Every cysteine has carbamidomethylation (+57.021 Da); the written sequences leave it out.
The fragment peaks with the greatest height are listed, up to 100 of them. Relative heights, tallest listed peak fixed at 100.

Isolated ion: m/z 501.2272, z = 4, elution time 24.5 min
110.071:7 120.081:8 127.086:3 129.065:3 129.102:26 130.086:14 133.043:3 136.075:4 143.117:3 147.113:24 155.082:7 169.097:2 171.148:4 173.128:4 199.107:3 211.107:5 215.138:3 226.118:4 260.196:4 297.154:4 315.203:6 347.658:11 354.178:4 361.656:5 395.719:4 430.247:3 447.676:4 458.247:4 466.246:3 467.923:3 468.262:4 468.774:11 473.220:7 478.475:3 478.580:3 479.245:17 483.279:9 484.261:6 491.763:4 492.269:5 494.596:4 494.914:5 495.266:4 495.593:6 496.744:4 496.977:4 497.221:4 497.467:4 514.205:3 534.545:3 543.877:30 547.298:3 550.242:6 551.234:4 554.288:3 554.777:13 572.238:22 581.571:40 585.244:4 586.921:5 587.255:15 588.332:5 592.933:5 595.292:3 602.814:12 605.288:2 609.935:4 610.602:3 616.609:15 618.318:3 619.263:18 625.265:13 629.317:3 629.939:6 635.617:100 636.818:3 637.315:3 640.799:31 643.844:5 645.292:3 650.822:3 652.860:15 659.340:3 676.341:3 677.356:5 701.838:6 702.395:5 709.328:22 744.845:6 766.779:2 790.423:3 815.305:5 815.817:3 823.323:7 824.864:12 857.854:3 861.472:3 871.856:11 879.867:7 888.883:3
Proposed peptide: PGAQCAHGDCCVRCLLK - 99%
Bonds covered: 11 of 16
Ion assignments: 110.071 [imm(H)], 127.086 [a2], 129.065 [int. GA], 129.102 [y1-18], 130.086 [y1-17], 133.043 [imm(C(cam))], 147.113 [y1], 155.082 [b2], 226.118 [b3], 260.196 [y2], 354.178 [b4], 361.656 [b7^2], 447.676 [b9^2], 466.246 [y7-17^2], 473.220 [y11^3], 496.977 [parent-17^4], 514.205 [b5], 543.877 [b14^3], 550.242 [y13^3], 554.777 [y8^2], 581.571 [b15^3], 585.244 [b6], 592.933 [y14^3], 616.609 [y15^3], 619.263 [b16^3], 635.617 [y16^3], 640.799 [y10^2], 709.328 [y11^2], 744.845 [y12^2], 815.305 [b14^2], 824.864 [y13^2], 871.856 [b15^2], 888.883 [y14^2]

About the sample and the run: The sample: run type: standard. The peptide ions were fragmented by HCD. Source: synthetic peptides.